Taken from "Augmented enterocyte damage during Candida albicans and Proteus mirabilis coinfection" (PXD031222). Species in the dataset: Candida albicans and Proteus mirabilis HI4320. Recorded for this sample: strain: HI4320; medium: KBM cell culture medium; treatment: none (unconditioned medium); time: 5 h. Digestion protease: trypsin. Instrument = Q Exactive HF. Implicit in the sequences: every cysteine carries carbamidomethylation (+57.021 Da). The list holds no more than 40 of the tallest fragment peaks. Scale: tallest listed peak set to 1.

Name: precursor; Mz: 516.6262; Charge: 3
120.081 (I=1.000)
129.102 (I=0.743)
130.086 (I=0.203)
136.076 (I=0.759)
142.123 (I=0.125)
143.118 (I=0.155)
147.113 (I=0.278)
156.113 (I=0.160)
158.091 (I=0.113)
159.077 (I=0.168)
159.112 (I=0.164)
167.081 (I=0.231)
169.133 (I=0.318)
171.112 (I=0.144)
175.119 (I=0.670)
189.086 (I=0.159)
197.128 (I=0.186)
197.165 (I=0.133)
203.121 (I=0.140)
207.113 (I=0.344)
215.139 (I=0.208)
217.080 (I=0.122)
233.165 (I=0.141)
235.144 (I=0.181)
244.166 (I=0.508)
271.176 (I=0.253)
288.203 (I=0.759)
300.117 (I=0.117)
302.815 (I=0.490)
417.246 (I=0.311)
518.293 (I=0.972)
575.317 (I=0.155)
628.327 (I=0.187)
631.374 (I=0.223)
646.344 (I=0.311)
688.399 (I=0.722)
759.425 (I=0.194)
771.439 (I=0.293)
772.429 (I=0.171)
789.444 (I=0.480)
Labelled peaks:
175.12 → y1 +R
288.20 → y2 +L
417.25 → y3 +E
518.29 → y4 +T
631.37 → y5 +L
688.40 → y6 +G
789.44 → y7 +T
646.34 → b6
759.43 → b7 +L
158.09 → y1-NH3
271.18 → y2-NH3
771.44 → y7-H2O
628.33 → b6-H2O
143.12 → int(GL-CO)
159.08 → int(TG)
171.11 → int(GL)
189.09 → int(TS)
197.13 → int(IT-H2O)
215.14 → int(IT)
217.08 → int(SE)
Peptide: KITSESLTGLTELR
Chance of being right: 99%
Alternatives: n/a
Mods: none
Elemental formula: C66H118N18O24
Calculated mass: 1546.8566 Da
Precursor mass error: +0.1 ppm
Intensity explained: 51%
Cleavages seen: 8 of 13
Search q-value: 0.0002
Protein match: HN-S family DNA-binding protein (PMIP26, B1VJ65)
Organism: Proteus mirabilis
Peptide ends: one end was not made by the enzyme
Residues the ladder does not order: K1-S6